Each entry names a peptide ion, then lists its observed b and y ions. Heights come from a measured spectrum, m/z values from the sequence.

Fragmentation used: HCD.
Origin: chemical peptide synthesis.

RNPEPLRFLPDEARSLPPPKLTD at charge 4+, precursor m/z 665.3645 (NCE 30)
235.092: 26 "y(2)"
348.177: 6 "y(3)"
432.246: 3 "b(7)^2"
497.247: 9 "b(4)"
564.637: 3 "b(14)^3"
593.648: 9 "b(15)^3"
597.846: 15 "y(11)^2"
631.343: 100 "b(16)^3"
662.367: 9 "y(12)^2"
663.694: 12 "b(17)^3"
668.362: 26 "b(11)^2"
696.045: 12 "b(18)^3"
721.404: 6 "y(19)^3"
732.883: 18 "b(12)^2"
767.430: 6 "y(7)"
768.407: 3 "y(14)^2"
771.094: 56 "b(20)^3"
808.789: 15 "b(21)^3"

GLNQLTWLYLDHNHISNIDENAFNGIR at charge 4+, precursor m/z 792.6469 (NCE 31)
171.113: 55 "b(2)"
175.119: 28 "y(1)"
285.156: 23 "b(3)"
345.224: 69 "y(3)"
413.214: 20 "b(4)"
459.267: 70 "y(4)"
526.298: 10 "b(5)"
606.336: 100 "y(5)"
677.373: 60 "y(6)"
791.416: 50 "y(7)"
920.458: 53 "y(8)"
983.462: 24 "y(17)^2"
1035.485: 64 "y(9)"
1040.004: 38 "y(18)^2"
1121.535: 35 "y(19)^2"
1124.561: 9 "b(19)^2"
1148.569: 11 "y(10)"
1178.078: 14 "y(20)^2"
1262.612: 10 "y(11)"
1271.117: 14 "y(21)^2"
1321.641: 10 "y(22)^2"
1349.644: 31 "y(12)"
1378.183: 9 "y(23)^2"

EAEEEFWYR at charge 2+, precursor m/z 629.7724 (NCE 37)
175.119: 61 "y(1)"
201.087: 28 "b(2)"
330.130: 6 "b(3)"
336.169: 2 "y(4)^2"
338.182: 78 "y(2)"
459.172: 2 "b(4)"
524.262: 79 "y(3)"
671.330: 100 "y(4)"
800.373: 66 "y(5)"
929.415: 51 "y(6)"
1058.458: 31 "y(7)"
1129.495: 7 "y(8)"

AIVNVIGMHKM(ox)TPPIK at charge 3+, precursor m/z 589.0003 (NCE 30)
147.113: 7 "y(1)"
185.128: 43 "b(2)"
284.197: 7 "b(3)"
357.250: 3 "y(3)"
398.240: 5 "b(4)"
454.302: 15 "y(4)"
484.273: 4 "y(8)^2"
497.308: 4 "b(5)"
549.794: 3 "y(9)^2"
555.350: 2 "y(5)"
578.304: 22 "y(10)^2"
634.846: 49 "y(11)^2"
684.381: 30 "y(12)^2"
702.385: 4 "y(6)"
741.402: 73 "y(13)^2"
790.936: 100 "y(14)^2"
830.480: 4 "y(7)"
847.478: 2 "y(15)^2"
967.539: 5 "y(8)"
1098.580: 1 "y(9)"
1155.601: 9 "y(10)"
1268.685: 2 "y(11)"

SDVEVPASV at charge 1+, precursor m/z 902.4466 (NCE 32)
203.066: 5 "b(2)"
205.118: 15 "y(2)"
276.155: 6 "y(3)"
302.135: 31 "b(3)"
373.208: 100 "y(4)"
431.177: 57 "b(4)"
472.277: 7 "y(5)"
530.246: 9 "b(5)"

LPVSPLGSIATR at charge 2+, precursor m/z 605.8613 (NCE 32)
175.119: 5 "y(1)"
211.144: 34 "b(2)"
276.167: 1 "y(2)"
310.213: 9 "b(3)"
347.204: 3 "y(3)"
397.245: 16 "b(4)"
407.743: 14 "y(8)^2"
451.259: 14 "y(9)^2"
460.288: 3 "y(4)"
494.297: 2 "b(5)"
547.320: 5 "y(5)"
549.319: 31 "y(11)^2"
604.341: 23 "y(6)"
717.425: 11 "y(7)"
814.478: 100 "y(8)"
901.510: 93 "y(9)"
1000.579: 37 "y(10)"
1097.631: 7 "y(11)"

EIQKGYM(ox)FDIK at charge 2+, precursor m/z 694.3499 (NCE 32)
147.113: 52 "y(1)"
243.134: 14 "b(2)"
260.197: 100 "y(2)"
371.193: 11 "b(3)"
375.224: 11 "y(3)"
499.287: 2 "b(4)"
509.257: 7 "y(8)^2"
522.292: 11 "y(4)"
556.309: 4 "b(5)"
573.287: 8 "y(9)^2"
629.829: 6 "y(10)^2"
669.328: 10 "y(5)"
719.372: 4 "b(6)"
832.391: 8 "y(6)"
866.408: 2 "b(7)"
889.412: 57 "y(7)"
1017.507: 29 "y(8)"
1128.503: 23 "b(9)"
1145.566: 6 "y(9)"
1241.587: 2 "b(10)"

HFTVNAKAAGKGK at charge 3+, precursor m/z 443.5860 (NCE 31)
147.113: 31 "y(1)"
204.134: 28 "y(2)"
230.648: 1 "y(5)^2"
266.166: 3 "y(6)^2"
285.135: 54 "b(2)"
300.150: 3 "b(5)^2"
330.214: 9 "y(7)^2"
332.229: 4 "y(3)"
365.732: 6 "y(8)^2"
386.182: 13 "b(3)"
389.251: 18 "y(4)"
422.754: 11 "y(9)^2"
435.235: 12 "b(8)^2"
460.288: 43 "y(5)"
470.754: 3 "b(9)^2"
472.288: 10 "y(10)^2"
485.251: 14 "b(4)"
522.812: 28 "y(11)^2"
531.325: 100 "y(6)"
563.312: 4 "b(11)^2"
591.823: 5 "b(12)^2"
596.346: 35 "y(12)^2"
599.294: 26 "b(5)"
659.420: 13 "y(7)"
670.331: 28 "b(6)"
730.457: 7 "y(8)"
798.426: 3 "b(7)"
844.500: 8 "y(9)"
943.568: 3 "y(10)"